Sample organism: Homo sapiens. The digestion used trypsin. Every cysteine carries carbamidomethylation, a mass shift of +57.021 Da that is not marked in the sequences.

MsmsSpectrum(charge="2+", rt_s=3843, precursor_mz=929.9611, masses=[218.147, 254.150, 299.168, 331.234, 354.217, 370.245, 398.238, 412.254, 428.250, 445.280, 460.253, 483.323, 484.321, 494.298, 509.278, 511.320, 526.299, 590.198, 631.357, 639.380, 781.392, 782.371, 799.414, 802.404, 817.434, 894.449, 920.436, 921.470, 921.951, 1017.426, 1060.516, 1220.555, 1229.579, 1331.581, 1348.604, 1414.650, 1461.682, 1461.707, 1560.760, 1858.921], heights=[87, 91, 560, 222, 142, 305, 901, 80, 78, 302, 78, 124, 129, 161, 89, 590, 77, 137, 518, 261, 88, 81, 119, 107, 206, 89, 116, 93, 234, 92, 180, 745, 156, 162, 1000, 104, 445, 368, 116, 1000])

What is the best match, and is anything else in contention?
ANLVIQCENWWNLAK
Probability: 0.99
Competing matches: none

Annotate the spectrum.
[(218.147, "y2"), (331.234, "y3"), (445.280, "y4"), (631.357, "y5"), (817.434, "y6"), (1060.516, "y8"), (1220.555, "y9"), (1348.604, "y10"), (1461.707, "y11"), (1560.760, "y12"), (894.449, "y14 2+"), (299.168, "b3"), (398.238, "b4"), (511.320, "b5"), (639.380, "b6"), (799.414, "b7"), (1414.650, "b11"), (428.250, "y4-NH3"), (1331.581, "y10-NH3"), (494.298, "b5-NH3"), (781.392, "b7-H2O"), (782.371, "b7-NH3"), (370.245, "a4"), (1858.921, "precursor"), (590.198, "int(CENW)")]

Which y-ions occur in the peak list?
y2, y3, y4, y5, y6, y8, y9, y10, y11, y12 and y14.

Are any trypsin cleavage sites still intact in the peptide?
The peptide contains none.

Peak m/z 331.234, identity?
Assignment for m/z 331.234: y3, i.e. the last 3 residues (LAK), charge 1+.